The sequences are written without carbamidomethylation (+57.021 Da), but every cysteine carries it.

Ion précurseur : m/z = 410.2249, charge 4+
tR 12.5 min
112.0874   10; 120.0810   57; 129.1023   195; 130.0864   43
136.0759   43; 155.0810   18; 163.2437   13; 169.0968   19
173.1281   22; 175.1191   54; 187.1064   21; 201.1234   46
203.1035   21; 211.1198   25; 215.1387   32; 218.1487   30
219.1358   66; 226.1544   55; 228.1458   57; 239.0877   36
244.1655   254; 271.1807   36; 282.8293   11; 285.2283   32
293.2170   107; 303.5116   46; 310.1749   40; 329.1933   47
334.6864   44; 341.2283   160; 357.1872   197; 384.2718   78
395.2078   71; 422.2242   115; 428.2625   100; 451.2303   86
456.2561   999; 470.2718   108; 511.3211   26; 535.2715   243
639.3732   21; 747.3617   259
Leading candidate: RALDLSCKHEALPK (high)
Calculated mass: 1636.8719 Da
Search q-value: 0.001
Protein: Cytochrome b-c1 complex subunit 7 (CHLRE_06g262700v5, A8HX89)
Location: 68-81
Organism: Chlamydomonas reinhardtii
Measured neutral mass: 1636.870 Da
Order not fixed by the main ion series: R1-A2, S6-L12, P13-K14
Peaks accounted for: immonium R-NH3 112.0874 | y1-H2O 129.1023 | y1-NH3 130.0864 | internal LS-CO 173.1281 | internal LS 201.1234 | b2-NH3 211.1198 | y2-H2O 226.1544 | b2 228.1458 | y2 244.1655 | b3 341.2283 | y9 3+ 357.1872 | a4 428.2625 | internal HEAL 451.2303 | b4 456.2561 | y9 2+ 535.2715

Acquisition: Sample organism: Chlamydomonas reinhardtii. The study examines how UV-B exposure changes the proteome of the green alga Chlamydomonas reinhardtii, with attention to photoprotection and light-harvesting complex proteins. Cells were exposed to UV-B or kept under a UV-B-blocking filter, both under dim white light, for 16 h, in three biological replicates each. Conditions of this sample: material: cells, membrane-enriched pellet; treatment: UV-B; time: 16 h; medium: High Salt Medium. The protein sample was treated with trypsin for digestion. The mass spectrometer was Q Exactive HF.